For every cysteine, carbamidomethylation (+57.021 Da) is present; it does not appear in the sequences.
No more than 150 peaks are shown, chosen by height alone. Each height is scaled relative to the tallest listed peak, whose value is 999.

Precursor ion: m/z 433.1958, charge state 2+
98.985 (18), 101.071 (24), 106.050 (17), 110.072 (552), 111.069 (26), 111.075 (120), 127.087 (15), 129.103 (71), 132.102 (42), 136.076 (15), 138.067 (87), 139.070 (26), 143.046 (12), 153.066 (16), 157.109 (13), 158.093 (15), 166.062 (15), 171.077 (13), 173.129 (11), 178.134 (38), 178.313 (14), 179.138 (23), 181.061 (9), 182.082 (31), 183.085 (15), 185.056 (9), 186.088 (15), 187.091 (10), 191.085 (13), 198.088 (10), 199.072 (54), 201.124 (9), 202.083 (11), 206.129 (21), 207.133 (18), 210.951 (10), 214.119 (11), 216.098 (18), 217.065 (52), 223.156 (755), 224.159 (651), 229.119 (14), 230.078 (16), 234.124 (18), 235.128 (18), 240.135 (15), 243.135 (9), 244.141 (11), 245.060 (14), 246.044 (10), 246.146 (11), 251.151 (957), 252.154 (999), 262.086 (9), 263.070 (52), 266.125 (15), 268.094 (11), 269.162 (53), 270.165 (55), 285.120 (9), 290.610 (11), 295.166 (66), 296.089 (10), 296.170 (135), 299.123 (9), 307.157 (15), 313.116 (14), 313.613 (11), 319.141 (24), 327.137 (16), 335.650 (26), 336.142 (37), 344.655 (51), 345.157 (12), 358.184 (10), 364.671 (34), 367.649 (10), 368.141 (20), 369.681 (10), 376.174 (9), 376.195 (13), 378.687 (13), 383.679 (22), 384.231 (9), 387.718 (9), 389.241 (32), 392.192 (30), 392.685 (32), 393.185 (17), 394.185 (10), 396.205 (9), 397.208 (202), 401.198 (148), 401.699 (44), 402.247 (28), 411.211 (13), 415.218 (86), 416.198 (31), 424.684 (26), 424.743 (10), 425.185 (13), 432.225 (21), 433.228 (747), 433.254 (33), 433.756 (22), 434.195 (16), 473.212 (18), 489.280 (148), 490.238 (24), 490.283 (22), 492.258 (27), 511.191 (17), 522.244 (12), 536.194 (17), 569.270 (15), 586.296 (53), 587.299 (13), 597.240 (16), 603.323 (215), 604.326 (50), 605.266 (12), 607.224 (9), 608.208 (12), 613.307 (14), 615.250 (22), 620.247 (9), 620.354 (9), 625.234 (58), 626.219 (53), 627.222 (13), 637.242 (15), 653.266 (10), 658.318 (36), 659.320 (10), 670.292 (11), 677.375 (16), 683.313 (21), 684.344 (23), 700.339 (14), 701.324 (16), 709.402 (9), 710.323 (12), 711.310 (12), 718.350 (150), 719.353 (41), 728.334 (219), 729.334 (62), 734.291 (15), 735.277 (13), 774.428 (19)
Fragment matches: y1 132.10; b2-64 199.07; y2-17 229.12; b2-18 245.06; y2 246.15; b2 263.07; b3-64 313.12; b6^2 367.65; prec-64^2 401.20; prec-64^2 13C 401.70; y3 402.25; prec-17^2 424.68; prec-17^2 13C 425.19; y4 489.28; y4 13C 490.28; y5-17 586.30; y5-17 13C 587.30; y5 603.32; y5 13C 604.33; b5 620.25; b6-64 670.29; y6-18 700.34; y6-17 701.32; y6 718.35; y6 13C 719.35; b6 734.29
Candidate: M(+15.99)DNSRNL (85%)
Mods: oxidation on M1 | Elemental formula: C32H56N12O14S | Mass error: +1.2 ppm | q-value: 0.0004 | Source protein: Keratin, type II cytoskeletal 2 epidermal (KRT2, P35908) | Protein positions: 337-343 | Cleavage: one end was not made by the enzyme | Order taken from the database: none

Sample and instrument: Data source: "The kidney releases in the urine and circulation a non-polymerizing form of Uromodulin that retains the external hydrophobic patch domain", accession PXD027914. Derived from Homo sapiens. Protein cleavage by chymotrypsin. Fragmentation by HCD.